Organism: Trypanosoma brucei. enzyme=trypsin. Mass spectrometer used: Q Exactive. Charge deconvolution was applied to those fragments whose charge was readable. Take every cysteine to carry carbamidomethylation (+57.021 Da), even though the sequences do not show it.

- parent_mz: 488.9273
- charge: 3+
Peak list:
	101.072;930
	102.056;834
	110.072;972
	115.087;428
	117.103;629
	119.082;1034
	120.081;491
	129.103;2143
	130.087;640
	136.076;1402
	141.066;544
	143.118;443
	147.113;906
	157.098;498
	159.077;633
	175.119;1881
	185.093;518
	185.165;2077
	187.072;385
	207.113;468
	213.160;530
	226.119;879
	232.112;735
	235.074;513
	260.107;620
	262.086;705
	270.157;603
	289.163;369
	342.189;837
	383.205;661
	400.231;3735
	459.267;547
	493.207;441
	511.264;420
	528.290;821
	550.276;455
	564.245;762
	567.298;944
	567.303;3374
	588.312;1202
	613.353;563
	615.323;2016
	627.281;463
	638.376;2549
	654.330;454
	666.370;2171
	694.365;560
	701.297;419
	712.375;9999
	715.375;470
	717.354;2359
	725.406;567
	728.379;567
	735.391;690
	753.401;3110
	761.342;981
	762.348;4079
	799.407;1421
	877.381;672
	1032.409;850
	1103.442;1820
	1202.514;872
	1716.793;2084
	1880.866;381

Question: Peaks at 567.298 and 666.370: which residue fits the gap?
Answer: The gap amounts to 99.072; the matching residue is valine (V) at residue mass 99.068.

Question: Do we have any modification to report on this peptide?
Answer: No modification to report.

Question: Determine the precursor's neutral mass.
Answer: 1463.760 Da, calculated as (m/z − 1.00728) × 3.

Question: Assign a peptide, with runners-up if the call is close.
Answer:
  ANRPQVSPSQPQR	high

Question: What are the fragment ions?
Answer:
175.119  y(1) +R
400.231  y(3) +PQ
528.290  y(4) +Q
615.323  y(5) +S
712.375  y(6) +P
799.407  y(7) +S
342.189  b(3) +ANR
567.298  b(5) +PQ
666.370  b(6) +V
753.401  b(7) +S
383.205  y(3)-NH3
511.264  y(4)-NH3
694.365  y(6)-H2O
550.276  b(5)-NH3
735.391  b(7)-H2O
638.376  a(6)
725.406  a(7)
101.072  immonium Q

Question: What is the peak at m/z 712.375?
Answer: m/z 712.375 is y(6): the last 6 residues (PSQPQR), charge 1+.

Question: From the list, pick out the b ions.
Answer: b3, b5, b6 and b7.